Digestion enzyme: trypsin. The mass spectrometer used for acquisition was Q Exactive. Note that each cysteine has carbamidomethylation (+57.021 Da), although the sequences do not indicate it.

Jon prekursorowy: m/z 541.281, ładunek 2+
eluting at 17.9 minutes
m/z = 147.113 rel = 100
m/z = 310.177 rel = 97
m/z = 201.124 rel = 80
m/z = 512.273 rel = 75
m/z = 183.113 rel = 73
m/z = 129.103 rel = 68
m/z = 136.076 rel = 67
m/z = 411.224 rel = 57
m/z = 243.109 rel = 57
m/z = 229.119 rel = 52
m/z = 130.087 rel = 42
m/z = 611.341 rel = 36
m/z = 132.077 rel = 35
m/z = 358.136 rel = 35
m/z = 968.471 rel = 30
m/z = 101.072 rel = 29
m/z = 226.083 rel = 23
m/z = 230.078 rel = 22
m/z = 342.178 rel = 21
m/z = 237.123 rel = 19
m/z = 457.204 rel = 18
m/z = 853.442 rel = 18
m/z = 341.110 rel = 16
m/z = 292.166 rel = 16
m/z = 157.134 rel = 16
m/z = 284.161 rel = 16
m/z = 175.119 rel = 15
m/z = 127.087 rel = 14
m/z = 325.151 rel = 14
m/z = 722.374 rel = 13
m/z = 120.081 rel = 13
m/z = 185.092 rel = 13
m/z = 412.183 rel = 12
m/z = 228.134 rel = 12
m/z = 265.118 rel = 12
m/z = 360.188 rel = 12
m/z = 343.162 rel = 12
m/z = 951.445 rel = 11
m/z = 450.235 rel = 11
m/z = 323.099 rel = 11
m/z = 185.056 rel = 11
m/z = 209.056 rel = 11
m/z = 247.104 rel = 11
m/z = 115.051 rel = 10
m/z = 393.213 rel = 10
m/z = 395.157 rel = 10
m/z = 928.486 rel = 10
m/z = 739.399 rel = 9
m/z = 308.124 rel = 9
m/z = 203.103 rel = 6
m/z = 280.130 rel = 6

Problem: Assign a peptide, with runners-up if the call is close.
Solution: LDNQVTTYK [secure]

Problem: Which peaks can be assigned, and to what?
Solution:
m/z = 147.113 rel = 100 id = y1
m/z = 310.177 rel = 97 id = y2
m/z = 201.124 rel = 80 id = a2
m/z = 512.273 rel = 75 id = y4
m/z = 183.113 rel = 73 id = none
m/z = 129.103 rel = 68 id = y1-H2O
m/z = 136.076 rel = 67 id = imm Y
m/z = 411.224 rel = 57 id = y3
m/z = 243.109 rel = 57 id = int. NQ
m/z = 229.119 rel = 52 id = b2
m/z = 130.087 rel = 42 id = y1-NH3
m/z = 611.341 rel = 36 id = y5
m/z = 132.077 rel = 35 id = none
m/z = 358.136 rel = 35 id = int. DNQ
m/z = 968.471 rel = 30 id = y8
m/z = 101.072 rel = 29 id = imm Q
m/z = 226.083 rel = 23 id = none
m/z = 230.078 rel = 22 id = int. DN
m/z = 342.178 rel = 21 id = int. NQV
m/z = 237.123 rel = 19 id = int. TY-CO
m/z = 457.204 rel = 18 id = int. DNQV
m/z = 853.442 rel = 18 id = y7
m/z = 341.110 rel = 16 id = none
m/z = 292.166 rel = 16 id = y2-H2O
m/z = 157.134 rel = 16 id = none
m/z = 284.161 rel = 16 id = none
m/z = 175.119 rel = 15 id = none
m/z = 127.087 rel = 14 id = none
m/z = 325.151 rel = 14 id = b3-H2O
m/z = 722.374 rel = 13 id = y6-NH3
m/z = 120.081 rel = 13 id = none
m/z = 185.092 rel = 13 id = int. TT-H2O
m/z = 412.183 rel = 12 id = none
m/z = 228.134 rel = 12 id = int. QV
m/z = 265.118 rel = 12 id = int. TY
m/z = 360.188 rel = 12 id = none
m/z = 343.162 rel = 12 id = b3
m/z = 951.445 rel = 11 id = y8-NH3
m/z = 450.235 rel = 11 id = none
m/z = 323.099 rel = 11 id = none
m/z = 185.056 rel = 11 id = none
m/z = 209.056 rel = 11 id = none
m/z = 247.104 rel = 11 id = none
m/z = 115.051 rel = 10 id = none
m/z = 393.213 rel = 10 id = y3-H2O
m/z = 395.157 rel = 10 id = none
m/z = 928.486 rel = 10 id = none
m/z = 739.399 rel = 9 id = y6
m/z = 308.124 rel = 9 id = none
m/z = 203.103 rel = 6 id = int. TT
m/z = 280.130 rel = 6 id = none

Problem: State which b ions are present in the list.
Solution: b2 and b3.